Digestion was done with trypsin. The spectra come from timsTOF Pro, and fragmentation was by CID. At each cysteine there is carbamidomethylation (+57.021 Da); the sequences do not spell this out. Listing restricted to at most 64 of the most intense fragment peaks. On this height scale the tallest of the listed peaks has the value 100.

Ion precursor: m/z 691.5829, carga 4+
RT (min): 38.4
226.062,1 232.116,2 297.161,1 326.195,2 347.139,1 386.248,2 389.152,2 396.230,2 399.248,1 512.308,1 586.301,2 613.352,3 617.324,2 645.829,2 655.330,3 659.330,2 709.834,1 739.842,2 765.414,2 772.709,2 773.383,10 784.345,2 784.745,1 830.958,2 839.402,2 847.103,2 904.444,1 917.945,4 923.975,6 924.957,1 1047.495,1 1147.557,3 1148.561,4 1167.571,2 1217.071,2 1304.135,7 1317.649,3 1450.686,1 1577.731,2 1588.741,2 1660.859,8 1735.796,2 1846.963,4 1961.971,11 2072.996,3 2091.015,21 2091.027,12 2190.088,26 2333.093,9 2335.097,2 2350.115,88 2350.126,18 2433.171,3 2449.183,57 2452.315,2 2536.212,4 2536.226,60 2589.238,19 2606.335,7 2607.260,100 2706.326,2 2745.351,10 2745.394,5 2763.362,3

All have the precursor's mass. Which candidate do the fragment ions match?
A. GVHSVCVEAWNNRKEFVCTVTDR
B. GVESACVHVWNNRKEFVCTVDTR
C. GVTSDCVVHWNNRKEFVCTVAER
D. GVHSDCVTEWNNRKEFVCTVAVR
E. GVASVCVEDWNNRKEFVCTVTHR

Selected: E, GVASVCVEDWNNRKEFVCTVTHR.

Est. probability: 99%
Explained peaks: 613.352 [y(5)], 773.383 [y(6)], 1148.561 [y(9)], 1660.859 [y(13)], 923.975 [y(14)²⁺], 1961.971 [y(15)], 2091.015 [y(16)], 2190.088 [y(17)], 2350.115 [y(18)], 2449.183 [y(19)], 2536.212 [y(20)], 2607.260 [y(21)], 1304.135 [y(21)²⁺], 2706.326 [y(22)], 2589.238 [b(22)], 2072.996 [y(16)-H2O], 297.161 [b(4)-H2O], 396.230 [b(5)-H2O], 655.330 [b(7)-H2O], 2763.362 [p], 389.152 [internal CVE]